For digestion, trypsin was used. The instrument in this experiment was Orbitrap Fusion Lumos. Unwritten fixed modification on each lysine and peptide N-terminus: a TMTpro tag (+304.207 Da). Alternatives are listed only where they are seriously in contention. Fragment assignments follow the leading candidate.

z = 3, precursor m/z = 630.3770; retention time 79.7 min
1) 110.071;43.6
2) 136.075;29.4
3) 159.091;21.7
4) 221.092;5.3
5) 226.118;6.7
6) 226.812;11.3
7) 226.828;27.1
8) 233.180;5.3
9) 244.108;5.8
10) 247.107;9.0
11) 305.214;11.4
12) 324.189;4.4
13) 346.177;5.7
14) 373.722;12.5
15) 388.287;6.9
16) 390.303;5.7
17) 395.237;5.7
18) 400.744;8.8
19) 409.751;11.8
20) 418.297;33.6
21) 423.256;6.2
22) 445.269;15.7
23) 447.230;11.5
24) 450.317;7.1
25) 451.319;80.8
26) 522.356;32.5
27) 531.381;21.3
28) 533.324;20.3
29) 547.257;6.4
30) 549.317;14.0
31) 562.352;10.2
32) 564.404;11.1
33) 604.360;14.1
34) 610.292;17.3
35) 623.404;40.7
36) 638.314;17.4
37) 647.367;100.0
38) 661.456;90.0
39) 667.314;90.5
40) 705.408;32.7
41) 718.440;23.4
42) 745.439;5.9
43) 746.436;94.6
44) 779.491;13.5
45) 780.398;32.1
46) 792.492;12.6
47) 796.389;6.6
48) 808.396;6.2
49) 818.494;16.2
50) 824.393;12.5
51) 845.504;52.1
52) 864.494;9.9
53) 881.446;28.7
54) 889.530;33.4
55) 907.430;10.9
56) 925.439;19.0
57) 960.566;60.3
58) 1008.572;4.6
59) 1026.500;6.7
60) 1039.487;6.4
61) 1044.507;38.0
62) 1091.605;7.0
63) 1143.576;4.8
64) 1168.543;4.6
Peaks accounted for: {"110.071": "immonium H", "305.214": "tag ion", "390.303": "a1+", "418.297": "b1+", "451.319": "y1+", "549.317": "b8++", "564.404": "y2+", "604.360": "b3+", "661.456": "y3+", "705.408": "b4+", "792.492": "y4+", "818.494": "b5+", "889.530": "b6+", "960.566": "b7+"}
Best hit: LADTIAAHMPLK, probability 0.98
Modifications: only the fixed ones
Monoisotopic mass: 1888.1101 Da
Matched intensity: 32%
Cleavages seen: 10 of 11
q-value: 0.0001
Precursor neutral mass: 1888.109 Da
Order taken from the database: A2-D3
Probably mixed in: LDNVVYTLGYANSR (3+), giving y4+ 447.230, b2+ 533.324, y5+ 610.292, b3+ 647.367, y6+ 667.314, b4+ 746.436, y7+ 780.398, b5+ 845.504, y8+ 881.446, b6+ 1008.572, y9+ 1044.507, y10+ 1143.576